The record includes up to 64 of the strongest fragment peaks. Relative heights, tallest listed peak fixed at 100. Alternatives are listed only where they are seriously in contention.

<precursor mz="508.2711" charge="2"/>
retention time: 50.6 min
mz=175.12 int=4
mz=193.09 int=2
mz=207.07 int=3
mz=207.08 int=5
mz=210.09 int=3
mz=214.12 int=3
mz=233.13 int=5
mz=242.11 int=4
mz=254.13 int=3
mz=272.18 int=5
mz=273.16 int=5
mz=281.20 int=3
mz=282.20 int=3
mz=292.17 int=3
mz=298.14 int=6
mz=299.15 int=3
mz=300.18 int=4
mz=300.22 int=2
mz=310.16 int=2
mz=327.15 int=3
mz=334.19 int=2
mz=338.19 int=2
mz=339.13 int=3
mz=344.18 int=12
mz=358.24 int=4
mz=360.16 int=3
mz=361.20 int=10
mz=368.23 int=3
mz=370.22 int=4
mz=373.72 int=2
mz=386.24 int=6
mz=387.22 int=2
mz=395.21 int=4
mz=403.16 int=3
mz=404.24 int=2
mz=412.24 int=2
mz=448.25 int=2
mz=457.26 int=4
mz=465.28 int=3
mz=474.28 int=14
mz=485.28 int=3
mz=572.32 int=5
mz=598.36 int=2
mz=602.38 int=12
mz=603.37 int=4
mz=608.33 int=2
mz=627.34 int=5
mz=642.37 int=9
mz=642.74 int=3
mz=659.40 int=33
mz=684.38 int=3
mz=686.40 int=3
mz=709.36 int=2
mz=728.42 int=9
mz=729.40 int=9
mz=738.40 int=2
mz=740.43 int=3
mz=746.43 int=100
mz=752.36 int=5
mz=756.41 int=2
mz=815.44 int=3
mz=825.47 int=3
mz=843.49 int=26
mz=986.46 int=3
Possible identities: {"DGPSGKLWR": 0.99}
PTMs: none; Elemental formula: C45H70N14O13; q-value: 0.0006; Precursor neutral mass: 1014.528 Da
Labelled peaks: 175.12 (y1), 361.20 (y2), 474.28 (y3), 602.38 (y4), 659.40 (y5), 746.43 (y6), 373.72 (y6²⁺), 843.49 (y7), 344.18 (y2-NH3), 457.26 (y3-NH3), 642.37 (y5-NH3), 728.42 (y6-H2O), 729.40 (y6-NH3), 825.47 (y7-H2O), 339.13 (b4-H2O), 242.11 (a3), 273.16 (internal SGK), 386.24 (internal SGKL)

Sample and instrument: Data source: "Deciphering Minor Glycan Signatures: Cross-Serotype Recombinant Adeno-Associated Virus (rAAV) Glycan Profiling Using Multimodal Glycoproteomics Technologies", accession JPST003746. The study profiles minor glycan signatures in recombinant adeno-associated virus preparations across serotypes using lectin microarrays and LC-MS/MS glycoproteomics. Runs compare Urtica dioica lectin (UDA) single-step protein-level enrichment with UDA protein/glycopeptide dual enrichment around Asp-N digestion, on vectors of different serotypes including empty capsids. Sample details: organism: adeno-associated virus (recombinant vector); strain: AAV serotype 5; material: purified recombinant AAV vector preparation. Protein cleavage by Asp-N. MS used: timsTOF fleX MALDI-2.